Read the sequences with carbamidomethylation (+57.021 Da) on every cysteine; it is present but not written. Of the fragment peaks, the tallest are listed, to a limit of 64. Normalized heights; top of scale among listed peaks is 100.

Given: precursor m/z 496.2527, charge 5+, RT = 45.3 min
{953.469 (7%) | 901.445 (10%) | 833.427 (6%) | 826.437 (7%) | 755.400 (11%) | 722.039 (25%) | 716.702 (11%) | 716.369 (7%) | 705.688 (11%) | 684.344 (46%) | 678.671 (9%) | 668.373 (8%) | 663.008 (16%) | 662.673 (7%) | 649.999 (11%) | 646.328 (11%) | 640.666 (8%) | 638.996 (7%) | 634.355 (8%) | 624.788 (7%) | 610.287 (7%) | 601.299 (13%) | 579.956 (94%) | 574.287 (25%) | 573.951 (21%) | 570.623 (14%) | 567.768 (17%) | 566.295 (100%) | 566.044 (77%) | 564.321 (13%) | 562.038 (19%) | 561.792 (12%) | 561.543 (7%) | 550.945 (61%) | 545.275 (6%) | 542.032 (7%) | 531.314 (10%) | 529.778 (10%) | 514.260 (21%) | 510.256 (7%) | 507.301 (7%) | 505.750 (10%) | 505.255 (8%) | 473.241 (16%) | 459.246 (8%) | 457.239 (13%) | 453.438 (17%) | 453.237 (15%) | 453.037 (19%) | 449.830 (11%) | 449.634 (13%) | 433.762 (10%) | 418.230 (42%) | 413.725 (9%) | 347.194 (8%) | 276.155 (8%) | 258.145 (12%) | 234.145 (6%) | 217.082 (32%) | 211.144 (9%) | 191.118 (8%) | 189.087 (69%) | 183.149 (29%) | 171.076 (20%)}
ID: SEPLNHRGQSEDNFLRHLAEK
Est. probability: 99%
Monoisotopic mass: 2476.2207 Da | Precursor mass error: +2.6 ppm | Protein: Zinc finger protein 652 (ZNF652, Q9Y2D9) | Position in protein: 579-599 | Protein's organism: Homo sapiens | Precursor neutral mass: 2476.227 Da
Fragment annotation: 276.155 is y2, 347.194 is y3, 433.762 is y7++, 507.301 is y8++, 564.321 is y9++, 646.328 is y16+++, 684.344 is y17+++, 722.039 is y18+++, 453.037 is y19^5, 217.082 is b2, 510.256 is b9++, 258.145 is y2-H2O, 189.087 is a2, 453.237 is y19^5 isotope, 453.438 is y19^5 2nd isotope

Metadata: Species of origin: Homo sapiens. Sample details: strain: U2OS; extract: His10-SUMO-2 conjugate purification (denaturing). The digesting enzyme was trypsin. These are HCD spectra.